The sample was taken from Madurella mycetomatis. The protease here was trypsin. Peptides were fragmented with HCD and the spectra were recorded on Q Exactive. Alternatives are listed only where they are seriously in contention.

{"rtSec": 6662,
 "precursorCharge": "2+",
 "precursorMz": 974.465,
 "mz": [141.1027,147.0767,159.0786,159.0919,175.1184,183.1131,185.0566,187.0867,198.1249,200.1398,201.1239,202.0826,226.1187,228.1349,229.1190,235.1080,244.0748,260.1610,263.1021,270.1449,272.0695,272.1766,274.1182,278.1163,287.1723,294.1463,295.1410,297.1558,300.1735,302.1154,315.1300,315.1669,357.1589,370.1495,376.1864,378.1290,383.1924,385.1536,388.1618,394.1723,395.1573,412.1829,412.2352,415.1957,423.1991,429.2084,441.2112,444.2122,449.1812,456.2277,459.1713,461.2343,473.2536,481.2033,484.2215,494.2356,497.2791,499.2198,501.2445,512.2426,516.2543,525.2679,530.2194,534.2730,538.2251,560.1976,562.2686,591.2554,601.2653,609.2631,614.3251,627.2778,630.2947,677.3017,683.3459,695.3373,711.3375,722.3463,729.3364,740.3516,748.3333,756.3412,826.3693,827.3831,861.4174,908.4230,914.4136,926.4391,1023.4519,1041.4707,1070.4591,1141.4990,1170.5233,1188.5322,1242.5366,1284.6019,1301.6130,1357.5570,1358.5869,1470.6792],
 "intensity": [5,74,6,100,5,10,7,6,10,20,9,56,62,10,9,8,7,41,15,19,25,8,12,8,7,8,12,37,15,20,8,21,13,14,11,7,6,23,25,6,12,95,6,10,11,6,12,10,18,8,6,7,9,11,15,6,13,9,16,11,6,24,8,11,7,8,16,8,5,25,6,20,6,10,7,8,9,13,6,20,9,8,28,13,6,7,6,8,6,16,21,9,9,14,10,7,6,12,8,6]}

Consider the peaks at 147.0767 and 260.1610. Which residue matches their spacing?
A difference of 113.0843 is observed; it matches leucine or isoleucine (L/I), residue mass 113.0841.

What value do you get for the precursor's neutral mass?
It comes to 1946.915 Da, via (m/z − 1.00728) × 2.

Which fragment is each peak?
147.0767 = y1 +Q | 260.1610 = y2 +I | 461.2343 = y4 +SN | 441.2112 = b5 | 512.2426 = b6 +A | 627.2778 = b7 +D | 740.3516 = b8 +I | 926.4391 = b9 +W | 1041.4707 = b10 +D | 1188.5322 = b11 +F | 1301.6130 = b12 +L | 444.2122 = y4-NH3 | 630.2947 = y5-NH3 | 295.1410 = b4-H2O | 423.1991 = b5-H2O | 494.2356 = b6-H2O | 609.2631 = b7-H2O | 722.3463 = b8-H2O | 908.4230 = b9-H2O | 1023.4519 = b10-H2O | 1170.5233 = b11-H2O | 1284.6019 = b12-NH3 | 1470.6792 = b13-NH3 | 297.1558 = int. PQA | 315.1300 = int. QAD | 315.1669 = int. SNI | 370.1495 = int. WSN-H2O | 376.1864 = int. DFL | 388.1618 = int. WSN | 412.1829 = int. PQAD | 415.1957 = int. DIW | 449.1812 = int. WDF | 501.2445 = int. LWSN | 525.2679 = int. PQADI | 534.2730 = int. FLWS | 562.2686 = int. IWDF | 159.0919 = immonium W

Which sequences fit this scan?
AGSPQADIWDFLWSNIQ (prob. 0.99)

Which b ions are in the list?
b5, b6, b7, b8, b9, b10, b11 and b12.

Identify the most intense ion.
The peak at m/z 159.0919 belongs to immonium W, i.e. the immonium ion of tryptophan.

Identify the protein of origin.
Trehalose phosphorylase (MMYC01_207158, A0A175W0C2), residues 513 to 529.